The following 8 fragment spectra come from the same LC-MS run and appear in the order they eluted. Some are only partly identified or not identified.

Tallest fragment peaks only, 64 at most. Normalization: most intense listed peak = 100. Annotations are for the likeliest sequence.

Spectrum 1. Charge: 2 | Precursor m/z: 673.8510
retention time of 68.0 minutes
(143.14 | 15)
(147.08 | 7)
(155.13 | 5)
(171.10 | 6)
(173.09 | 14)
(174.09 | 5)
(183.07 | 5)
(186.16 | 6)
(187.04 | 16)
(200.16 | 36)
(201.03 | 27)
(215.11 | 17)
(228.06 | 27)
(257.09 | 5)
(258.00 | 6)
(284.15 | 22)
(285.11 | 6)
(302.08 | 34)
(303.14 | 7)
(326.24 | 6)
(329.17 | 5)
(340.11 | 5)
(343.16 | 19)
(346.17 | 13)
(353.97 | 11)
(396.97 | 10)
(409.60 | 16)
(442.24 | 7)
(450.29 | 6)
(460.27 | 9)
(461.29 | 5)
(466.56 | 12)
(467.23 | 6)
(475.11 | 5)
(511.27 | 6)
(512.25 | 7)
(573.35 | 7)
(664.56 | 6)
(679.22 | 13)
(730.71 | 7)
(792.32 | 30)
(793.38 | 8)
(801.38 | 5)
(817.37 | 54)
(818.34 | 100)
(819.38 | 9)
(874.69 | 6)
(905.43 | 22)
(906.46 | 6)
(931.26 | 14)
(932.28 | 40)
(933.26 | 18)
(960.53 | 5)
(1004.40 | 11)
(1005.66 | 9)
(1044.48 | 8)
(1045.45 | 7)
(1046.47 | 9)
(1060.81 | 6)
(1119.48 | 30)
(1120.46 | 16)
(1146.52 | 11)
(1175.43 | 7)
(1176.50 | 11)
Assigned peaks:
- y1, 147.08
- y3, 346.17
- y4, 460.27
- y5, 573.35
- y7, 817.37
- y8, 932.28
- y10, 1146.52
- b2, 201.03
- b3, 302.08
- y2-18, 257.09
- y2-17, 258.00
- y3-17, 329.17
- y4-18, 442.24
- b2-18, 183.07
- b3-18, 284.15
- b5-18, 512.25
- a2, 173.09
- a10, 1044.48
- y8+i, 933.26
Hits:
1. AETLN[+0.9840]PFLNAQK | 45%
2. AETLNPFLN[+0.9840]AQK | 35%

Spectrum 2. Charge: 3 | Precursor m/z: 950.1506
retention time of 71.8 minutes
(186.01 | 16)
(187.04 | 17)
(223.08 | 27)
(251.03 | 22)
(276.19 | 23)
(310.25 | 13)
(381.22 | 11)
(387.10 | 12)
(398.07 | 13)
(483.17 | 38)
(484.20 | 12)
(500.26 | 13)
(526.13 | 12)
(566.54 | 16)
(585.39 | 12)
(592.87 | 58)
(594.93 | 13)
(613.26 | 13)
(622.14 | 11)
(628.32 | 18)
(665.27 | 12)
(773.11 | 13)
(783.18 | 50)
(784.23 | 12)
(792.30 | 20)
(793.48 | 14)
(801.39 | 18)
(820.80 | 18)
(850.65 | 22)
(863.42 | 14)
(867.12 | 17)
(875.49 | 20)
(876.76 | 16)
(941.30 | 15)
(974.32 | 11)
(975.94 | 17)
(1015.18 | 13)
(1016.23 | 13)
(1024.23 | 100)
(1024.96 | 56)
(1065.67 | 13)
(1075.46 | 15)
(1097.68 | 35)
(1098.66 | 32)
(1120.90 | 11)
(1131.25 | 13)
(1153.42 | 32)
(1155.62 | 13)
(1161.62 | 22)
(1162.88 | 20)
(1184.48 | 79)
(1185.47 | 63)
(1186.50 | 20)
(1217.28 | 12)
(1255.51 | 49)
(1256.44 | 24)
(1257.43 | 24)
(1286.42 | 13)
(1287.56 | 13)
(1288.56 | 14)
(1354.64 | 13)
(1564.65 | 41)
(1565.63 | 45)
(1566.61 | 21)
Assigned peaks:
- y6^2, 387.10
- y10, 1184.48
- y10^2, 592.87
- y11, 1255.51
- y11^2, 628.32
- y12, 1354.64
- y14, 1564.65
- y16^2, 875.49
- y18^2, 975.94
- y19^2, 1024.23
- y20^2, 1097.68
- y21^2, 1161.62
- b2, 251.03
- b3, 398.07
- b4, 526.13
- b8^2, 500.26
- y19-18^2, 1015.18
- a2, 223.08
- y14^2 or b6-18, 783.18
- y10+i, 1185.47
- y11+i, 1256.44
- y14+i, 1565.63
Hits:
1. SYFQQM[+15.9949]PTVGKPLVAPNAENEELLR picked at isotope +1 | 99%
Modifications: oxidation on M6

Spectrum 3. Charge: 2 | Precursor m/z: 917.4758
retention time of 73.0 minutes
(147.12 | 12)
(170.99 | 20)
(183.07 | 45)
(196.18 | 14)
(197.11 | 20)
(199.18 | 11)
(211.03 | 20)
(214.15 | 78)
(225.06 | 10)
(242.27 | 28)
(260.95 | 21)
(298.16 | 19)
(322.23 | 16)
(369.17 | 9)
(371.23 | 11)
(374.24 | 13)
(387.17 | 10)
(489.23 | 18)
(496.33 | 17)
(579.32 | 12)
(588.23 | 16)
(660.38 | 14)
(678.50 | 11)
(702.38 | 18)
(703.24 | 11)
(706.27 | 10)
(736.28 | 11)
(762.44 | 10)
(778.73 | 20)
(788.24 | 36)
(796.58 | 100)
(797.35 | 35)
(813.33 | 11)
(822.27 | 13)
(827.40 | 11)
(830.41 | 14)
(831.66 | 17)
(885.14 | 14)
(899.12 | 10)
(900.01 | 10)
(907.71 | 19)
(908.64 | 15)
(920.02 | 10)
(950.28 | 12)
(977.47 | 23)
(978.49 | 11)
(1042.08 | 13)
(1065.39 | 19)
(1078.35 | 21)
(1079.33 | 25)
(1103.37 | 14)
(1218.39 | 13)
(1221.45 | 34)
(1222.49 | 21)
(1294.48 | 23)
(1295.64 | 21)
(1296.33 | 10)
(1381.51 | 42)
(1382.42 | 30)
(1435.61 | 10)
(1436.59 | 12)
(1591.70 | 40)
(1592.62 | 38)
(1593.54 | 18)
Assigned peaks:
- y1, 147.12
- y2, 260.95
- y3, 374.24
- y4, 489.23
- y5, 588.23
- y6, 702.38
- y7, 830.41
- y8, 977.47
- y9, 1078.35
- y11, 1294.48
- y12, 1381.51
- y14, 1591.70
- y14^2, 796.58
- y7-17, 813.33
- b2-17, 225.06
- b3-17, 322.23
- a2, 214.15
- precursor-18^2, 907.71
- y8+i, 978.49
- y11+i, 1295.64
- y12+i, 1382.42
- y14+i, 1592.62
Hits:
1. QIPLSSETFQNVDLNK picked at isotope +1 | 99%
Modifications: none

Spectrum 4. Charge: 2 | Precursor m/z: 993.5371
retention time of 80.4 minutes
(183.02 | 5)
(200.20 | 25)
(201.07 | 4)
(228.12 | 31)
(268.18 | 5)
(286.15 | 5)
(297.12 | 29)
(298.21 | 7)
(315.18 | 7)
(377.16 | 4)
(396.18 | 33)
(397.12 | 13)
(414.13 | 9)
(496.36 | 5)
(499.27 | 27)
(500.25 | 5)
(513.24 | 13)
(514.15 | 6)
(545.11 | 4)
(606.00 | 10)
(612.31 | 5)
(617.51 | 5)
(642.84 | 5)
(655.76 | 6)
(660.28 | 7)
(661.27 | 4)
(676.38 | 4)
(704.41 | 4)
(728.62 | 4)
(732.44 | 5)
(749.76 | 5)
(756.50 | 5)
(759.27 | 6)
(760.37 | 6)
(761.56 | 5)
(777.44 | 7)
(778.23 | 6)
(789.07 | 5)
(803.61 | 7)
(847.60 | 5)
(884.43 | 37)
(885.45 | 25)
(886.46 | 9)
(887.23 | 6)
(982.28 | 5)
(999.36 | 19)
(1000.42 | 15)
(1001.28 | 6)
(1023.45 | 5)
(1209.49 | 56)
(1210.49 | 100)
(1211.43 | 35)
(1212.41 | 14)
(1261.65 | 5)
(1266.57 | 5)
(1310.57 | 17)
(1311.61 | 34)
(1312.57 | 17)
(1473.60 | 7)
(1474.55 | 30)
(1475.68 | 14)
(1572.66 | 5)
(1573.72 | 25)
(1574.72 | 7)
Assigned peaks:
- y4, 499.27
- y5, 612.31
- y7, 756.50
- y9, 884.43
- y10, 999.36
- y12, 1209.49
- y13, 1310.57
- y13^2, 655.76
- y14, 1473.60
- y15, 1572.66
- b2, 228.12
- b3, 315.18
- b4, 414.13
- b5, 513.24
- b6, 676.38
- b7, 777.44
- y2-17, 286.15
- b3-18, 297.12
- b4-18, 396.18
- b5-17, 496.36
- b7-18, 759.27
- a2, 200.20
- b5+i, 514.15
- y9+i, 885.45
Hits:
1. NISVVYTPLN[+0.9840]GAGSIPVQR | 95%
Modifications: deamidation on N10
Mass error: +0.7 ppm

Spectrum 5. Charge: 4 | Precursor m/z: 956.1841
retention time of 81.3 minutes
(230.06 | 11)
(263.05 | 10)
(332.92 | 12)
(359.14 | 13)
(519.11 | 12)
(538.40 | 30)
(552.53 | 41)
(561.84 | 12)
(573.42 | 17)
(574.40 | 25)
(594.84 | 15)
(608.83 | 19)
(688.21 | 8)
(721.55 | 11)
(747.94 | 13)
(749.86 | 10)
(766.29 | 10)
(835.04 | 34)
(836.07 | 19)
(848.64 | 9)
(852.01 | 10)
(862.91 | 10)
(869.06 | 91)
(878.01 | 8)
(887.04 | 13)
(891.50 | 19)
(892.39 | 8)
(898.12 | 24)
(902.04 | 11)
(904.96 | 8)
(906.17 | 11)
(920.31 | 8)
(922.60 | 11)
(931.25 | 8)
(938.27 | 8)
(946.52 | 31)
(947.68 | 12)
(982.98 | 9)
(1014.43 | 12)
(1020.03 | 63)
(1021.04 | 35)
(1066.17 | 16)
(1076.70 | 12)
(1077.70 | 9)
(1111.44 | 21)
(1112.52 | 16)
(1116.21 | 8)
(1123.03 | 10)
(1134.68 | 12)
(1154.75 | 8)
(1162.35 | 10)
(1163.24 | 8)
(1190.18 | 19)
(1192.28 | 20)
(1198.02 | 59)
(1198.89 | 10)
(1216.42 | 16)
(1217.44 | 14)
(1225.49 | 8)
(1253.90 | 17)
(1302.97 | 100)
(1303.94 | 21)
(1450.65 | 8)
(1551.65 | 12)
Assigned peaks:
- y4, 519.11
- y16^2, 1020.03
- y17^2, 1076.70
- y19^2, 1190.18
- y22^2, 1302.97
- y22^3, 869.06
- y26^3, 1014.43
- y30^3, 1198.02
- b2, 230.06
- b9^2, 552.53
- b10, 1216.42
- b10^2, 608.83
- b13^2, 721.55
- b15^2, 835.04
- b16^3, 594.84
- b20^2, 1134.68
- y3 or b3, 359.14
- b16^2 or b7-18, 891.50
- y7 or y14^2, 906.17
- y29^3 or b29^3, 1154.75
- y20^2 or b31^3, 1225.49
- b10+i, 1217.44
Hits:
1. TKEEYEEGHLPGALNIPMEEVEDRFEEEC[+57.0215]PDK picked at isotope +2 | 99%
Modifications: carbamidomethylation on C29

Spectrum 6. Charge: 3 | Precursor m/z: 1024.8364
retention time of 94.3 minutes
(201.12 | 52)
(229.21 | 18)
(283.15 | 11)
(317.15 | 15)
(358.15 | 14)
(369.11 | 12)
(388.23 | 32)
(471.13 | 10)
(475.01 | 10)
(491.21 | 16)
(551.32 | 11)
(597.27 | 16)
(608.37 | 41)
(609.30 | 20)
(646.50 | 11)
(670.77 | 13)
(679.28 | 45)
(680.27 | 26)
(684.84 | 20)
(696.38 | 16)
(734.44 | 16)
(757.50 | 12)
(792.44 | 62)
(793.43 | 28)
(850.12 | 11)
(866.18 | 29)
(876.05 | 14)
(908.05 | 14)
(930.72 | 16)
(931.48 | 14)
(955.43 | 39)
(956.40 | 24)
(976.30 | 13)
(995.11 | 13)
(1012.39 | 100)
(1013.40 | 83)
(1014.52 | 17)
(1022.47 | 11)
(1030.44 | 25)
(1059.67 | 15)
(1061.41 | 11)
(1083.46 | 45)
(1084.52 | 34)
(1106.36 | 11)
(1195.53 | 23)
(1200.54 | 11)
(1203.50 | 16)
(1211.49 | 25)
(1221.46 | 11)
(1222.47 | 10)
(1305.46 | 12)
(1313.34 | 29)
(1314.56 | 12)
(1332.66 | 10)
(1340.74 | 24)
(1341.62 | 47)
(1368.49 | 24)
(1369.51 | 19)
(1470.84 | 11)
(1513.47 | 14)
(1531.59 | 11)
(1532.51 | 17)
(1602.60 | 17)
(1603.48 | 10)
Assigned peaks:
- y3, 317.15
- y4, 388.23
- y5, 551.32
- y6, 608.37
- y7, 679.28
- y8, 792.44
- y9, 955.43
- y10, 1012.39
- y11, 1083.46
- y12, 1211.49
- y13, 1340.74
- y13^2, 670.77
- b3, 358.15
- b4, 471.13
- b11, 1221.46
- b12, 1368.49
- b12^2, 684.84
- b13, 1531.59
- b14, 1602.60
- b16^2, 930.72
- b17^2, 995.11
- b18^2, 1030.44
- b11-18, 1203.50
- a2, 201.12
- b2 or y2-17, 229.21
- b15^2 or b8-18, 866.18
- y6+i, 609.30
- y8+i, 793.43
- y9+i, 956.40
- y11+i, 1084.52
- b11+i, 1222.47
- b12+i, 1369.51
- b14+i, 1603.48
Hits:
1. EVEIAENVHSIFYAEEQAGYIAGYAAVK picked at isotope +1 | 70%

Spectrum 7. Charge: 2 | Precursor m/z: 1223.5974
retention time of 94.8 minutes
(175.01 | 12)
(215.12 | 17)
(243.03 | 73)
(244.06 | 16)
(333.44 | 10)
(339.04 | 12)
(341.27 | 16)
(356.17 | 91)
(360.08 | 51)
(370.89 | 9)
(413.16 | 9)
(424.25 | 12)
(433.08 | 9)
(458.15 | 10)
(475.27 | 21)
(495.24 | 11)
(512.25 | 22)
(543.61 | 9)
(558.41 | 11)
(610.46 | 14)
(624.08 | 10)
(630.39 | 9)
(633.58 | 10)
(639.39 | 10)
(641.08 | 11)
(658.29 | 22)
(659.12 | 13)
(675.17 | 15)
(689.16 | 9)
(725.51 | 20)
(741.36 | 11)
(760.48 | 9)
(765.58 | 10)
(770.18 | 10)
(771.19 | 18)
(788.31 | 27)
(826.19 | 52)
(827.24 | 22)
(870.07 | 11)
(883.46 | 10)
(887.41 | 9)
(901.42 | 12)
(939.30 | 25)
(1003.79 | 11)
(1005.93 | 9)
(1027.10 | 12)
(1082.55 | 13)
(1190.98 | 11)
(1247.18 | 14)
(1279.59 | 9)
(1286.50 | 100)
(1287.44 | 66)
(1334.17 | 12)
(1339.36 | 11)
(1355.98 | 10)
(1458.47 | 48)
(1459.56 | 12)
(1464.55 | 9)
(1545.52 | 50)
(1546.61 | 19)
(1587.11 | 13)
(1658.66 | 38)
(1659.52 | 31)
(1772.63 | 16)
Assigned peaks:
- y1, 175.01
- y3, 360.08
- y4, 475.27
- y7, 826.19
- y8, 939.30
- y11, 1286.50
- y13, 1458.47
- y14, 1545.52
- y15, 1658.66
- b2, 243.03
- b3, 356.17
- b5, 512.25
- b6, 675.17
- b7, 788.31
- b8, 901.42
- y4-17, 458.15
- b3-17, 339.04
- b5-17, 495.24
- b6-17, 658.29
- b7-18, 770.18
- b7-17, 771.19
- b8-18, 883.46
- a2, 215.12
- a7, 760.48
- b6-17+i, 659.12
- y7+i, 827.24
- y11+i, 1287.44
- y13+i, 1459.56
- y14+i, 1546.61
- y15+i, 1659.52
Hits:
1. NQLVGYLLSGDPSYITSYN[+0.9840]NAR | 95%
Modifications: deamidation on N19
Mass error: -0.4 ppm

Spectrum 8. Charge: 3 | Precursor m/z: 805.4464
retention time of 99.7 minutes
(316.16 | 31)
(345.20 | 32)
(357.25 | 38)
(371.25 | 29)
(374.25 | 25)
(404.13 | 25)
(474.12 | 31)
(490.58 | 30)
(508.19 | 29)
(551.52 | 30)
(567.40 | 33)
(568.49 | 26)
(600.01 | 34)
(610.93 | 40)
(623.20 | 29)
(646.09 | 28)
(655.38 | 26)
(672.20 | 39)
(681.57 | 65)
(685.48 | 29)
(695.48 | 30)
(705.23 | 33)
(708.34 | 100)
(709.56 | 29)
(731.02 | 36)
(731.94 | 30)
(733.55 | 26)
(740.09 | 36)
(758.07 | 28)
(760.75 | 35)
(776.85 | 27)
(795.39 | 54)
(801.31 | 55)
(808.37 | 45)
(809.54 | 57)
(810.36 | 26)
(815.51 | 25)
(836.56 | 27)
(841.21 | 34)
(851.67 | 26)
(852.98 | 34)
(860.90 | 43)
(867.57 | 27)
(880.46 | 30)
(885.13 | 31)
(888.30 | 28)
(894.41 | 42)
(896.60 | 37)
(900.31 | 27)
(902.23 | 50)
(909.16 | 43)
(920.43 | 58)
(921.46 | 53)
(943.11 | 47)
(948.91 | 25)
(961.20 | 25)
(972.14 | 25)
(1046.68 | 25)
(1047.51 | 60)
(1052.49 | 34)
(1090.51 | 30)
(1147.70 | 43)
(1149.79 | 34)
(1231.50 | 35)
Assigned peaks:
- y3, 345.20
- y4, 474.12
- y6, 708.34
- y7^2, 404.13
- y8, 920.43
- y10, 1090.51
- y11, 1147.70
- y15^2, 760.75
- y22^2, 1149.79
- b3, 357.25
- b7, 795.39
- b8, 894.41
- b11-18^2, 551.52
Hits:
1. DLKPDLLVGPAM[+15.9949]GGIIVAYELGR picked at isotope +1 | 98%
Modifications: oxidation on M12

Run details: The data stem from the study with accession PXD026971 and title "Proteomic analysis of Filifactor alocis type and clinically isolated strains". Sample from Filifactor alocis. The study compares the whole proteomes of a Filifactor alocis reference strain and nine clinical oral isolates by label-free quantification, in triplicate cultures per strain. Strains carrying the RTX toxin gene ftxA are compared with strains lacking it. Plate-grown cells (FAA, anaerobic, 3 days) suspended in PBS, digested with PreOmics iST kit; nano-LC C18 (EASY-Spray) 110 min gradient, Orbitrap Fusion DDA, HCD ion trap MS/MS; pooled reference sample for Progenesis label-free quantification. The sample: material: cells; medium: fastidious anaerobe agar; time: 3 days; extract: tryptic digest (PreOmics iST). Protease for the digest: trypsin. Acquired on Orbitrap Fusion with HCD. Expect fragment mass errors of up to 0.5 m/z.